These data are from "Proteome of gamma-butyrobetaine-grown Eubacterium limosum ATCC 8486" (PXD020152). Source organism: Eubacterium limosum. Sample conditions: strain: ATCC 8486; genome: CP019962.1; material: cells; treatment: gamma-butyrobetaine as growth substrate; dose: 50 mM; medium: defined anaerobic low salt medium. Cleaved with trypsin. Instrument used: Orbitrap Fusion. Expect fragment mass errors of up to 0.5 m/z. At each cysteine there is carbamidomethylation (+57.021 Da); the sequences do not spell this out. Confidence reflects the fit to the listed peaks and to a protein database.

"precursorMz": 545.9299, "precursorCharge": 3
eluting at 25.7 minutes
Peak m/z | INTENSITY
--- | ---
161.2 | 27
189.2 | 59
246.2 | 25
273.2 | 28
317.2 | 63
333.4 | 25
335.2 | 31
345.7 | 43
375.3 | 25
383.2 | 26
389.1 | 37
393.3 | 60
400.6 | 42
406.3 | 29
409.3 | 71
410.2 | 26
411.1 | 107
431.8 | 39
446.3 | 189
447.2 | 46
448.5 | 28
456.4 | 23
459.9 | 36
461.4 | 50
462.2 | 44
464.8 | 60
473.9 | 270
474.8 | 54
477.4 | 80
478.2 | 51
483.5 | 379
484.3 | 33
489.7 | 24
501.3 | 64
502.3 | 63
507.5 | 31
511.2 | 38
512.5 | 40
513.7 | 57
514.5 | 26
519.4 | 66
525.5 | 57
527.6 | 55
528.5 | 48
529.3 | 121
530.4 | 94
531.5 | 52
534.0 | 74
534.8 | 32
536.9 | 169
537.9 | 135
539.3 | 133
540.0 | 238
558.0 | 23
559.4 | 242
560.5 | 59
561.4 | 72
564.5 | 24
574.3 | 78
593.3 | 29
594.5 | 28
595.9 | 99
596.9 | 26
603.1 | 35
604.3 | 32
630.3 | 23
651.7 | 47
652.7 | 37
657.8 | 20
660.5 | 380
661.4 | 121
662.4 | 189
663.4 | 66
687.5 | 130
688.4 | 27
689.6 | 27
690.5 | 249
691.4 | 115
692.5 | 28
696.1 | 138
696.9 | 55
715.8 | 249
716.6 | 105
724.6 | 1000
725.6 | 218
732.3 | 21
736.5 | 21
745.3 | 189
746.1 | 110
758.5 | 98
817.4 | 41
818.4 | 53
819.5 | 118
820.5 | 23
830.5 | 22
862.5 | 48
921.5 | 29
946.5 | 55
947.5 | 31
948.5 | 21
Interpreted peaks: [(724.6, "y12 2+"), (660.5, "y11 2+ or b11 2+"), (483.5, "y12 3+"), (473.9, "b8 2+"), (690.5, "y6"), (559.4, "y5"), (446.3, "y4"), (745.3, "b13 2+"), (696.1, "b12 2+"), (819.5, "y7"), (691.4, "y6 13C"), (595.9, "b10 2+"), (189.2, "b2"), (946.5, "b8"), (447.2, "y4 13C"), (817.4, "b7"), (947.5, "b8 13C"), (161.2, "a2"), (246.2, "y2"), (820.5, "y7 13C")]
Ranked matches: {"GMQDKQEEMLEAVK": "99%"}
Modified residues: none; Calculated monoisotopic mass: 1634.7644 Da; Bond coverage: 7 of 13; Protein match: Carbon monoxide dehydrogenase (acsE, A0A0U3EME7); Residues: 172-185; Taxon: Eubacterium limosum; Order not fixed by the main ion series: G1-M2, Q3-E7, E11-A12